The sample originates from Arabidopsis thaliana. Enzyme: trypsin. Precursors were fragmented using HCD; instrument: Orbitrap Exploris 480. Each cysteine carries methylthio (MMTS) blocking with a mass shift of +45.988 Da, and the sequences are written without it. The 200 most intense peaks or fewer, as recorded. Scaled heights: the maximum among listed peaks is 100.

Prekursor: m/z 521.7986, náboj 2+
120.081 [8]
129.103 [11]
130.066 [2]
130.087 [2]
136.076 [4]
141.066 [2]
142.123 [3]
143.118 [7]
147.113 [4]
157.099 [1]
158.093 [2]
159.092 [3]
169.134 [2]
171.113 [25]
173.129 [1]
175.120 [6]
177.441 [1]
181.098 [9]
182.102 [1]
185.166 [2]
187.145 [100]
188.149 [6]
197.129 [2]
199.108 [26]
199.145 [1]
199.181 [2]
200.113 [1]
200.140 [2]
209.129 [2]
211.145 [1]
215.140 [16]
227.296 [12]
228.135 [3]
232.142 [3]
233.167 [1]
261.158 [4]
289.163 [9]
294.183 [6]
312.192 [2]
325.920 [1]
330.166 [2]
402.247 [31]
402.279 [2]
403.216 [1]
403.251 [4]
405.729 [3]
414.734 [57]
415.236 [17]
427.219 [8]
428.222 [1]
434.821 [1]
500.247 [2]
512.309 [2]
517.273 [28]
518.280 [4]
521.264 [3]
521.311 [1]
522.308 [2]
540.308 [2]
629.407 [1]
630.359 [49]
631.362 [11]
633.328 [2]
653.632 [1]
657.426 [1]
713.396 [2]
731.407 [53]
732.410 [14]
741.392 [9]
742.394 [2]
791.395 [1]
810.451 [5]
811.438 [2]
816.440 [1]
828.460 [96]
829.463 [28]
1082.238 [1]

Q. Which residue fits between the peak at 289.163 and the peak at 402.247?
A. They sit 113.084 apart, and that matches leucine or isoleucine (L/I) (residue mass 113.084).

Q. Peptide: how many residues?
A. 10 amino acid residues.

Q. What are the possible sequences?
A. TIPTIDLGGR [99%]

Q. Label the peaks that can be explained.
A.
* 143.118 = internal-LG-CO
* 158.093 = y1-NH3
* 171.113 = internal-LG
* 175.120 = y1
* 181.098 = internal-PT-H2O
* 182.102 = internal-PT-H2O 13C
* 187.145 = a2
* 188.149 = a2 13C
* 197.129 = b2-H2O
* 199.108 = internal-PT
* 200.113 = internal-PT 13C
* 211.145 = internal-IP
* 215.140 = b2
* 228.135 = internal-LGG
* 232.142 = y2
* 289.163 = y3
* 294.183 = b3-H2O
* 312.192 = b3
* 330.166 = internal-TID
* 402.247 = y4
* 403.251 = y4 13C
* 405.729 = y8-H2O++
* 414.734 = y8++
* 415.236 = y8++ 13C
* 427.219 = internal-PTID
* 428.222 = internal-PTID 13C
* 500.247 = y5-NH3
* 517.273 = y5
* 518.280 = y5 13C
* 540.308 = internal-PTIDL
* 630.359 = y6
* 631.362 = y6 13C
* 713.396 = y7-H2O
* 731.407 = y7
* 732.410 = y7 13C
* 810.451 = y8-H2O
* 811.438 = y8-NH3
* 828.460 = y8
* 829.463 = y8 13C

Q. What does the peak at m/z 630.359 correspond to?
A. At m/z 630.359: y6, corresponding to the last 6 residues (IDLGGR), charge 1+.

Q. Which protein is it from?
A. 1-aminocyclopropane-1-carboxylate oxidase homolog 2 (At1g06640, Q9C5K7), residues 63 to 72; the same sequence is also encoded elsewhere (other genes: 9).

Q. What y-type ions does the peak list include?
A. y1, y2, y3, y4, y5, y6, y7 and y8.

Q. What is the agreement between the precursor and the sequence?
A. Error in ppm: +0.8 (calculated m/z 521.7982).